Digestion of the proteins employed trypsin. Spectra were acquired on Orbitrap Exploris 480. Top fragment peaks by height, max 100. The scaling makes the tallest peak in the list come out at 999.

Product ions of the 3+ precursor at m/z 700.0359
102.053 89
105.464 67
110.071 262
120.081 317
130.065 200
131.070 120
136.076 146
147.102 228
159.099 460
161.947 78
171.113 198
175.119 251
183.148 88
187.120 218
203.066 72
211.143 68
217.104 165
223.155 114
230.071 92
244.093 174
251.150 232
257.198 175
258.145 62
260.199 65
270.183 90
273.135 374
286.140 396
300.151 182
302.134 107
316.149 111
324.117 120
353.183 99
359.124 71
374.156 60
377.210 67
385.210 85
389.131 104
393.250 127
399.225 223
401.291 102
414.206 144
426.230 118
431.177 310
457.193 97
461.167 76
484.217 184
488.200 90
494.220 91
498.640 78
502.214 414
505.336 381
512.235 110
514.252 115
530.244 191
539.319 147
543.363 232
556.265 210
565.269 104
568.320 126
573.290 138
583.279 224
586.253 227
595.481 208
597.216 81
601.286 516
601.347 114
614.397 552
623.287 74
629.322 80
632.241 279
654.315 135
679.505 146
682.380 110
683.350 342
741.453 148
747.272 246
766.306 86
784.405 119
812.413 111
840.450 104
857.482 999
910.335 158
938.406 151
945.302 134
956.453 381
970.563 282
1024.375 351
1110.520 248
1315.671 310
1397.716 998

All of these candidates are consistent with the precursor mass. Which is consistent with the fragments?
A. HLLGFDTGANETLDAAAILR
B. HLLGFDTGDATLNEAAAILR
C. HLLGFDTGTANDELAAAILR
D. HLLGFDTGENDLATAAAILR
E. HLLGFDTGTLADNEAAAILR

Option B, HLLGFDTGDATLNEAAAILR.

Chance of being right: 99%
Peak annotations: y1 = 175.12 | y3 = 401.29 | y5 = 543.36 | y6 = 614.40 | y8 = 857.48 | y9 = 970.56 | b2 = 251.15 | b5 = 568.32 | b6 = 683.35 | b7 = 784.41 | b9 = 956.45 | b10++ = 514.25 | y8-NH3 = 840.45 | y14-H2O = 1397.72 | b11-H2O = 1110.52 | a2 = 223.16 | int(GDA) = 244.09 | int(DTGD) = 389.13 | imm(E) = 102.05 | imm(H) = 110.07 | imm(F) = 120.08